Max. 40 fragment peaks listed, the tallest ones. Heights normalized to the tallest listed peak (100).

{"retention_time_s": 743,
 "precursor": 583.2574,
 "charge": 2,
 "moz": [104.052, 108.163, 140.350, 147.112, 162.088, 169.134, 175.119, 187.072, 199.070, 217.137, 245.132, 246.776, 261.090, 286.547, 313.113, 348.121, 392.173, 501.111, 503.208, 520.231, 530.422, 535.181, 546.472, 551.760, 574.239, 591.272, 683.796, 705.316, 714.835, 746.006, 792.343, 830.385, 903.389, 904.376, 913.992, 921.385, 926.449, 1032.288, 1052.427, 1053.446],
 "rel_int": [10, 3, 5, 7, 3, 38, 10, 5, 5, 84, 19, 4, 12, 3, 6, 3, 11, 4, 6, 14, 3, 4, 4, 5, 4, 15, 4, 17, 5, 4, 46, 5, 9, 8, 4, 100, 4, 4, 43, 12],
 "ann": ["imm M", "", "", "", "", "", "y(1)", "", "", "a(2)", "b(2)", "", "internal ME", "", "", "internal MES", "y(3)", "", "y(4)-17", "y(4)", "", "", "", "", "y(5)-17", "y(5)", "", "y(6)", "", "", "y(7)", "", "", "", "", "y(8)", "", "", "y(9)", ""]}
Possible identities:
- IMESNAQGC[Carbamidomethyl]R: 0.99
Formula: C44H76N16O17S2
Mass error: -1.1 ppm
Explained intensity: 72%
Backbone bonds with an ion: 8 of 9
From protein: Thyroglobulin (TG, P01266)
Organism: Homo sapiens
Order taken from the database: G8-C9

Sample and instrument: The specimen is from Homo sapiens. Fragmentation technique: HCD.